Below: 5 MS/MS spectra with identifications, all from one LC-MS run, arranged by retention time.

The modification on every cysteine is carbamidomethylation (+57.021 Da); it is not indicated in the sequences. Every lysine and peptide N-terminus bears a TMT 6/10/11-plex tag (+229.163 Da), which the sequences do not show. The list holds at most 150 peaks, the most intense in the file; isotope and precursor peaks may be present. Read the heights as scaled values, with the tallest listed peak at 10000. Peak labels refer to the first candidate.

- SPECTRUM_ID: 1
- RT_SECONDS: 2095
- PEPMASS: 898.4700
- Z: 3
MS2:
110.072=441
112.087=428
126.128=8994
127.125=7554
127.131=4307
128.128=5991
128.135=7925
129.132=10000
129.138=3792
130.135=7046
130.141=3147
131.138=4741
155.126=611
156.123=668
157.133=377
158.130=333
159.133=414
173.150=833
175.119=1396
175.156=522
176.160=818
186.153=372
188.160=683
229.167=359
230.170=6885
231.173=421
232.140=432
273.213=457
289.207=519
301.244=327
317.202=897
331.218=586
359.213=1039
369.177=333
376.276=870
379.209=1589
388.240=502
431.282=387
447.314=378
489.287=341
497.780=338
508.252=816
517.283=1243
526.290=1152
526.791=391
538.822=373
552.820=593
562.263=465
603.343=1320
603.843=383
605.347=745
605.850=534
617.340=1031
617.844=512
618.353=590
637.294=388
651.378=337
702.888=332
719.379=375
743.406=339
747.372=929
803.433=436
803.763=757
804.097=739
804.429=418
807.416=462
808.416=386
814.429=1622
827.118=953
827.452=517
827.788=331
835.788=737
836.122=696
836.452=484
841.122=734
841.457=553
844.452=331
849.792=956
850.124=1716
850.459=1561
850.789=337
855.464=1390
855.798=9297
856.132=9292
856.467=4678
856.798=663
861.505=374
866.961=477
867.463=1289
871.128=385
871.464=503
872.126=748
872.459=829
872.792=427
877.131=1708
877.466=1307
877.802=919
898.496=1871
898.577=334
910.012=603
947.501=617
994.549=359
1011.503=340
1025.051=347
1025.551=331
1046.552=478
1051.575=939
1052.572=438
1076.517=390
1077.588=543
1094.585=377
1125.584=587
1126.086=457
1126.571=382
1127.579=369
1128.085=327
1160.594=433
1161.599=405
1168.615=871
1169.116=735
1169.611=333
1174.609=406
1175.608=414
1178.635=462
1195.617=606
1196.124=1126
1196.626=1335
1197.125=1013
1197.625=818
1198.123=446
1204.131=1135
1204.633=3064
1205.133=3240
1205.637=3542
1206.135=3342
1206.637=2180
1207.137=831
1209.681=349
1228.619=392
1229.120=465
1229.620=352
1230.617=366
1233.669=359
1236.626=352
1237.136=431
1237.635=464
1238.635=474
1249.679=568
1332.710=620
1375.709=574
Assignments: 129.13 is tag reporter, 126.13 is tag reporter, 128.14 is tag reporter, 127.13 is tag reporter, 130.14 is tag reporter, 230.17 is cleaved tag, 128.13 is tag reporter, 131.14 is tag reporter, 127.13 is tag reporter, 129.14 is tag reporter, 130.14 is tag reporter, 877.13 is precursor-CH4SO^3, 379.21 is y3, 175.12 is y1, 877.47 is precursor-CH4SO^3 13C, 517.28 is b3, 617.34 is b7^2, 747.37 is b5, 877.80 is precursor-CH4SO^3 13C2, 317.20 is b1, 508.25 is y4, 552.82 is b6^2, 1249.68 is y9-CH4SO, 1077.59 is y7-CH4SO, 289.21 is a1, 617.84 is b7^2 13C, 388.24 is b2, 1178.64 is y8-CH4SO, 232.14 is y2, 112.09 is Imm-R-NH3, 231.17 is cleaved tag 13C, 637.29 is y5, 719.38 is a5, 994.55 is y6, 1233.67 is b7, 489.29 is a3, 497.78 is y6^2
Matches:
1. SAETEKEM(ox)ATM(ox)KEEFGR (very high, 99%)

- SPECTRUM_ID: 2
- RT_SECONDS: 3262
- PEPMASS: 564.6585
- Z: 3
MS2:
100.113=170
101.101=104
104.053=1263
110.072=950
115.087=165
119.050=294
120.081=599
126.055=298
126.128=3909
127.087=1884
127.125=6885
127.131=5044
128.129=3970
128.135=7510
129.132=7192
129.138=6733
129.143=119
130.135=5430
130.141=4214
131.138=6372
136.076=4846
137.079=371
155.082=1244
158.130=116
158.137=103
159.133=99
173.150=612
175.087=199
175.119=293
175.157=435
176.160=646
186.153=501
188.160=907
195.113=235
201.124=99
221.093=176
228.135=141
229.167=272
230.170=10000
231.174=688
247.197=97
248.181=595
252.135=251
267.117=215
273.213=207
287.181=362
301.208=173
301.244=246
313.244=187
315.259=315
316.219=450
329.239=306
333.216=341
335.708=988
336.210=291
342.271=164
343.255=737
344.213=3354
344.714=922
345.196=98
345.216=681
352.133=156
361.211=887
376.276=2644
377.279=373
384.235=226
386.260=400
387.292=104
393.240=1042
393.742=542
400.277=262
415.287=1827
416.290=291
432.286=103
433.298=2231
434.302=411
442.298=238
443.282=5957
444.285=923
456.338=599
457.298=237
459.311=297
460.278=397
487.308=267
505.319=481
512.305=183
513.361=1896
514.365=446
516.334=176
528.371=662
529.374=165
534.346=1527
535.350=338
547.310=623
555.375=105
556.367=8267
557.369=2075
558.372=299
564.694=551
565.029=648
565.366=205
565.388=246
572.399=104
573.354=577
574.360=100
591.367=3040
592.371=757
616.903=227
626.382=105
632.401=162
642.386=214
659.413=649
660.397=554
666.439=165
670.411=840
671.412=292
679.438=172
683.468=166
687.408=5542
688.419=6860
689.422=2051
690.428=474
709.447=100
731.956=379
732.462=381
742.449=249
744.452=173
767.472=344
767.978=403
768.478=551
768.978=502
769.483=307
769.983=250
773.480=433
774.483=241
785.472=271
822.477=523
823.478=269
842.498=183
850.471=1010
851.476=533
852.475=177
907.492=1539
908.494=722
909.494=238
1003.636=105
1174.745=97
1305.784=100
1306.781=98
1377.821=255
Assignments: 230.17 is cleaved tag, 556.37 is b3, 128.14 is tag reporter, 129.13 is tag reporter, 127.13 is tag reporter, 688.42 is y5, 129.14 is tag reporter, 131.14 is tag reporter, 443.28 is b2, 687.41 is b4, 130.14 is tag reporter, 127.13 is tag reporter, 136.08 is Imm-Y, 130.14 is tag reporter, 128.13 is tag reporter, 126.13 is tag reporter, 344.21 is b1, 591.37 is y4, 376.28 is y1, 433.30 is y2, 557.37 is b3 13C, 689.42 is y5 13C, 127.09 is int GP-CO, 415.29 is a2, 907.49 is b6, 534.35 is y3, 104.05 is Imm-M, 155.08 is int GP, 393.24 is y6^2, 850.47 is b5, 335.71 is y5-H2O^2, 444.29 is b2 13C, 670.41 is y5-H2O, 592.37 is y4 13C, 908.49 is b6 13C, 231.17 is cleaved tag 13C, 345.22 is b1 13C, 528.37 is a3, 659.41 is a4, 573.35 is y4-H2O, 393.74 is y6^2 13C, 851.48 is b5 13C, 822.48 is a5, 690.43 is y5 13C2, 316.22 is a1, 434.30 is y2 13C, 377.28 is y1 13C, 137.08 is Imm-Y 13C, 287.18 is y4-H2O^2, 535.35 is y3 13C, 558.37 is b3 13C2, 671.41 is y5-H2O 13C, 336.21 is y5-H2O^2 13C, 416.29 is a2 13C, 785.47 is y6, 823.48 is a5 13C, 252.14 is int GPP, 909.49 is b6 13C2, 195.11 is int PP, 384.24 is y6-H2O^2, 842.50 is y7, 852.48 is b5 13C2, 516.33 is y3-H2O, 221.09 is int YG, 529.37 is a3 13C, 352.13 is int MYG, 129.14 is tag reporter, 574.36 is y4-H2O 13C
Matches:
1. NVLMYGPPGTGK (very high, 99%)

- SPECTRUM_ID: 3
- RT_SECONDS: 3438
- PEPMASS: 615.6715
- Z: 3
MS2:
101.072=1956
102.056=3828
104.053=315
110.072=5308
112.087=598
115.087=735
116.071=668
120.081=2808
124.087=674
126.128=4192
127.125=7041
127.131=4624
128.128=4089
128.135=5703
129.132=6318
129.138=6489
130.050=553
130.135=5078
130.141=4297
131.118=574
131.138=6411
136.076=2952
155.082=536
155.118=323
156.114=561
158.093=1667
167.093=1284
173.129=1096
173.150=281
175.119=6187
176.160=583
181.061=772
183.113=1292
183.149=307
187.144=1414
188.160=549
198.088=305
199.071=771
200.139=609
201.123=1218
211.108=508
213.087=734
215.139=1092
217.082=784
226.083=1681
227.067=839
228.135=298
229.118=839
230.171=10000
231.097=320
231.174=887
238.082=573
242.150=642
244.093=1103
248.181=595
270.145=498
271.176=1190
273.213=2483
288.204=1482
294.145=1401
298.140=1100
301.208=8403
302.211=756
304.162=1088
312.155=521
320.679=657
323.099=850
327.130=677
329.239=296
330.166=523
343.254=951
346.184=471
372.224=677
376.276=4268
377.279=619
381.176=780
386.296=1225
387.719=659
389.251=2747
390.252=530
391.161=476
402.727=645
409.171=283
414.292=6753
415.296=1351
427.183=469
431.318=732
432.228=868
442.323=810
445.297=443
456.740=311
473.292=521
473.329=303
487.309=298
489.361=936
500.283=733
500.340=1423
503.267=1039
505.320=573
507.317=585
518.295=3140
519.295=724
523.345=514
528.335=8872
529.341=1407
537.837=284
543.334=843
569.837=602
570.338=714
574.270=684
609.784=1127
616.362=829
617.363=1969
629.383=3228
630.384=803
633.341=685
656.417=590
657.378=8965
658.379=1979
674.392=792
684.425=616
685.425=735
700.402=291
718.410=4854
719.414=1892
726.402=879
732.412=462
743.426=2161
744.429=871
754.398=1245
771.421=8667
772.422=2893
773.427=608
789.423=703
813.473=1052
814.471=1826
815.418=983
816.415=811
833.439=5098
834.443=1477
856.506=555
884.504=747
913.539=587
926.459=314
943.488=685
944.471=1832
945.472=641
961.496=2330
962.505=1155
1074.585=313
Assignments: 230.17 is cleaved tag, 657.38 is b4, 528.34 is b3, 771.42 is b5, 301.21 is b1, 127.13 is tag reporter, 414.29 is b2, 129.14 is tag reporter, 131.14 is tag reporter, 129.13 is tag reporter, 175.12 is y1, 128.14 is tag reporter, 833.44 is y7, 130.14 is tag reporter, 718.41 is y6, 127.13 is tag reporter, 130.14 is tag reporter, 126.13 is tag reporter, 128.13 is tag reporter, 102.06 is Imm-E, 629.38 is a4, 518.30 is y4, 772.42 is b5 13C, 389.25 is y3, 273.21 is a1, 961.50 is y8, 743.43 is a5, 658.38 is b4 13C, 617.36 is y5, 101.07 is Imm-Q, 719.41 is y6 13C, 944.47 is y8-NH3, 226.08 is int NE-H2O, 158.09 is y1-NH3, 288.20 is y2, 834.44 is y7 13C, 500.34 is a3, 187.14 is int TI-CO, 529.34 is b3 13C, 415.30 is b2 13C, 183.11 is int TV-H2O, 754.40 is b5-NH3, 386.30 is a2, 201.12 is int TV, 271.18 is y2-NH3, 962.51 is y8 13C, 244.09 is int NE, 173.13 is int TV-CO, 215.14 is int TI, 231.17 is cleaved tag 13C, 744.43 is a5 13C, 229.12 is int VE, 630.38 is a4 13C, 217.08 is int DT, 199.07 is int DT-H2O, 302.21 is b1 13C, 884.50 is b6, 213.09 is int ET-H2O, 500.28 is y4-H2O, 519.30 is y4 13C, 943.49 is y8-H2O, 372.22 is y3-NH3, 242.15 is int LQ, 945.47 is y8-NH3 13C, 200.14 is int LN-CO, 773.43 is b5 13C2, 112.09 is Imm-R-NH3, 856.51 is a6, 390.25 is y3 13C, 330.17 is int TVE, 312.16 is int TVE-H2O, 211.11 is int VE-H2O, 231.10 is int ET, 1074.59 is y9, 228.14 is int LN, 700.40 is y6-H2O
Matches:
1. ALNENLQDTVETIR (very high, 99%)

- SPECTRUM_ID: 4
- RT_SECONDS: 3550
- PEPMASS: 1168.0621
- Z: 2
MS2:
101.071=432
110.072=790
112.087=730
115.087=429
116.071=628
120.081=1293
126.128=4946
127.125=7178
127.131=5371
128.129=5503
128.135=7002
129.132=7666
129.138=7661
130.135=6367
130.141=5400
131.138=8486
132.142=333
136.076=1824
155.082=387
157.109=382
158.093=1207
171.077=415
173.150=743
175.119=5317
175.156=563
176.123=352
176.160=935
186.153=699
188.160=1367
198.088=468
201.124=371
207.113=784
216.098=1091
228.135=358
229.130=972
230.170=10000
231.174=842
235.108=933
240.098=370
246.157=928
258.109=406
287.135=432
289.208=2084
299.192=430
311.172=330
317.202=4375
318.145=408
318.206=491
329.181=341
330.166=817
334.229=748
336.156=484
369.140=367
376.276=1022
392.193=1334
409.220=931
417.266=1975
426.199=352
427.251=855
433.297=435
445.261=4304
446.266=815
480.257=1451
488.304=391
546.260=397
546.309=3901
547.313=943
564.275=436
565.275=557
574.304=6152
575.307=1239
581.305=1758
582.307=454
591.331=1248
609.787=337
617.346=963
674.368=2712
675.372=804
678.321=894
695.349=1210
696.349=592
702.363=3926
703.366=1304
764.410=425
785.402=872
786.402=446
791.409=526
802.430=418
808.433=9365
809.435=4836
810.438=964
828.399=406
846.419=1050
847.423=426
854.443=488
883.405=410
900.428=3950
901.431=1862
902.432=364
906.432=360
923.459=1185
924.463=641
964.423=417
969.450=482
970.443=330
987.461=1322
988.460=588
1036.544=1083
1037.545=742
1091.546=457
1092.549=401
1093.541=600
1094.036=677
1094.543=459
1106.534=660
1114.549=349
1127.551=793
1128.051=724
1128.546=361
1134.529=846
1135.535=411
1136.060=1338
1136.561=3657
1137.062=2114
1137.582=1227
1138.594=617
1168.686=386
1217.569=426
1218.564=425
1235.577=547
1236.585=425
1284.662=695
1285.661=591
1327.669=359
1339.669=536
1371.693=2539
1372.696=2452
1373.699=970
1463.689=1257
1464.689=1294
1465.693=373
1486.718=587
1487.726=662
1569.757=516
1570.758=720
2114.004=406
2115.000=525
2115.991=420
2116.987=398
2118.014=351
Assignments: 230.17 is cleaved tag, 808.43 is y7, 131.14 is tag reporter, 129.13 is tag reporter, 129.14 is tag reporter, 127.13 is tag reporter, 128.14 is tag reporter, 130.14 is tag reporter, 574.30 is b3, 128.13 is tag reporter, 130.14 is tag reporter, 127.13 is tag reporter, 175.12 is y1, 126.13 is tag reporter, 809.44 is y7 13C, 317.20 is b1, 445.26 is b2, 900.43 is b6-CH4SO, 702.36 is b4, 546.31 is a3, 674.37 is a4, 1371.69 is y12, 1372.70 is y12 13C, 289.21 is a1, 417.27 is a2, 901.43 is b6-CH4SO 13C, 136.08 is Imm-Y, 581.31 is y5, 480.26 is y4, 1136.06 is precursor-CH4SO^2, 392.19 is y3-NH3, 987.46 is b7-CH4SO, 703.37 is b4 13C, 1464.69 is b11-CH4SO 13C, 120.08 is Imm-F, 1463.69 is b11-CH4SO, 575.31 is b3 13C, 1137.58 is y10, 695.35 is y6, 158.09 is y1-NH3, 923.46 is y8, 216.10 is int NT, 1036.54 is y9, 229.13 is y2-NH3, 1373.70 is y12 13C2, 810.44 is y7 13C2, 547.31 is a3 13C, 235.11 is int SF, 409.22 is y3, 246.16 is y2, 678.32 is y6-NH3, 785.40 is b5-CH4SO, 427.25 is b2-H2O, 1134.53 is b8-CH4SO, 231.17 is cleaved tag 13C, 330.17 is int TLD, 446.27 is b2 13C, 675.37 is a4 13C, 207.11 is int SF-CO, 1037.55 is y9 13C, 112.09 is Imm-R-NH3, 1570.76 is y14-CH4SO 13C, 1284.66 is y11, 1487.73 is y13 13C, 924.46 is y8 13C, 1138.59 is y10 13C, 696.35 is y6 13C, 1285.66 is y11 13C, 988.46 is b7-CH4SO 13C, 1486.72 is y13, 1235.58 is b9-CH4SO, 791.41 is y7-NH3, 1569.76 is y14-CH4SO, 318.21 is b1 13C, 336.16 is int SFT, 198.09 is int NT-H2O, 582.31 is y5 13C, 786.40 is b5-CH4SO 13C, 564.28 is y5-NH3, 287.14 is int NTA, 101.07 is Imm-Q, 1236.59 is b9-CH4SO 13C, 964.42 is b6, 1135.54 is b8-CH4SO 13C, 318.15 is int SFT-H2O, 258.11 is int QE, 157.11 is y1-H2O, 1465.69 is b11-CH4SO 13C2, 240.10 is int QE-H2O, 902.43 is b6-CH4SO 13C2, 906.43 is y8-NH3, 228.14 is int IN, 176.12 is y1 13C, 329.18 is int INT, 132.14 is tag reporter 13C, 311.17 is int INT-H2O
Matches:
1. SQEQM(ox)DSFTLDINTAYAR (very high, 99%)

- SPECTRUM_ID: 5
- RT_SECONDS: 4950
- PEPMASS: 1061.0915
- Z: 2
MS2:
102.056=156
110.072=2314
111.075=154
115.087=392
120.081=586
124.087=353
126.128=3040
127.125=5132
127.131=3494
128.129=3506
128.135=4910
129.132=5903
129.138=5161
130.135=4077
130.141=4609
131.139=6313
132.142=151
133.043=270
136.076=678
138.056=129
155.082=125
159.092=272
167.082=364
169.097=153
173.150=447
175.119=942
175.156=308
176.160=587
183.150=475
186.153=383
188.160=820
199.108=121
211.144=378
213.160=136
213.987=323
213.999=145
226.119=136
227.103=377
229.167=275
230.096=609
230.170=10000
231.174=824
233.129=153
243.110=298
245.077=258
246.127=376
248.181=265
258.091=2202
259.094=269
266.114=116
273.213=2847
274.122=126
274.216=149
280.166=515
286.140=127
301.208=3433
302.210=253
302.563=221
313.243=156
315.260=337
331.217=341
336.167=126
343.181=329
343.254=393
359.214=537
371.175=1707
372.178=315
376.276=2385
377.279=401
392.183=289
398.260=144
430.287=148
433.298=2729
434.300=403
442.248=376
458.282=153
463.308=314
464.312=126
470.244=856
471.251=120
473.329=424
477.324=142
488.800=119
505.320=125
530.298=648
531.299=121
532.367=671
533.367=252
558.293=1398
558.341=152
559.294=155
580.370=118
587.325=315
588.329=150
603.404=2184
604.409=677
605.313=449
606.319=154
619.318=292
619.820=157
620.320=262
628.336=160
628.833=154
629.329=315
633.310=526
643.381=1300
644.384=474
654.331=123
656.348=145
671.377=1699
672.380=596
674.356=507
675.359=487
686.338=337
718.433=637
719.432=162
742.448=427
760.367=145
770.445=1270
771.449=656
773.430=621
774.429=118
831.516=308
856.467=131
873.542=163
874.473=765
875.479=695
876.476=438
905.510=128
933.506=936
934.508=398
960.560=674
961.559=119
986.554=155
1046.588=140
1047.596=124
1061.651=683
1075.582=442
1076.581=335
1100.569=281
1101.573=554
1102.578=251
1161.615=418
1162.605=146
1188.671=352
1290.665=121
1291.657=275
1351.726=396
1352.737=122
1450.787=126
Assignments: 230.17 is cleaved tag, 131.14 is tag reporter, 129.13 is tag reporter, 129.14 is tag reporter, 127.13 is tag reporter, 128.14 is tag reporter, 130.14 is tag reporter, 130.14 is tag reporter, 128.13 is tag reporter, 127.13 is tag reporter, 301.21 is b1, 126.13 is tag reporter, 273.21 is a1, 433.30 is y2, 376.28 is y1, 603.40 is y4, 371.18 is int PCI, 671.38 is b4, 558.29 is b3, 643.38 is a4, 770.45 is b5, 933.51 is b6, 470.24 is int PCIV, 231.17 is cleaved tag 13C, 136.08 is Imm-Y, 604.41 is y4 13C, 960.56 is y7, 532.37 is y3, 771.45 is b5 13C, 530.30 is a3, 718.43 is y5, 672.38 is b4 13C, 633.31 is int PCIVY, 644.38 is a4 13C, 1075.58 is y8, 742.45 is a5, 1161.62 is b8, 434.30 is y2 13C, 377.28 is y1 13C, 934.51 is b6 13C, 1351.73 is y10, 1188.67 is y9, 1076.58 is y8 13C, 372.18 is int PCI 13C, 831.52 is y6, 392.18 is int YID, 133.04 is Imm-C(cam), 302.21 is b1 13C, 533.37 is y3 13C, 719.43 is y5 13C, 102.06 is Imm-E, 559.29 is b3 13C, 132.14 is tag reporter 13C, 274.22 is a1 13C, 398.26 is b2, 1046.59 is b7, 905.51 is a6, 286.14 is int DAV, 1450.79 is y11, 1047.60 is b7 13C, 1352.74 is y10 13C, 1290.67 is b9, 531.30 is a3 13C, 471.25 is int PCIV 13C, 961.56 is y7 13C
Matches:
1. APCIVYIDEIDAVGK (very high, 99%)

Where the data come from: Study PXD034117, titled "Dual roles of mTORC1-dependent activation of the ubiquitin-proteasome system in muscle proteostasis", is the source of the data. Taxon: Mus musculus. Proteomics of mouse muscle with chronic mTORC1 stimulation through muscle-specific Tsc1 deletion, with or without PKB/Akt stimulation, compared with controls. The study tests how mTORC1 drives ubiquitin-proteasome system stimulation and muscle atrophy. Protease: trypsin. The experiment used Q Exactive HF as its mass spectrometer.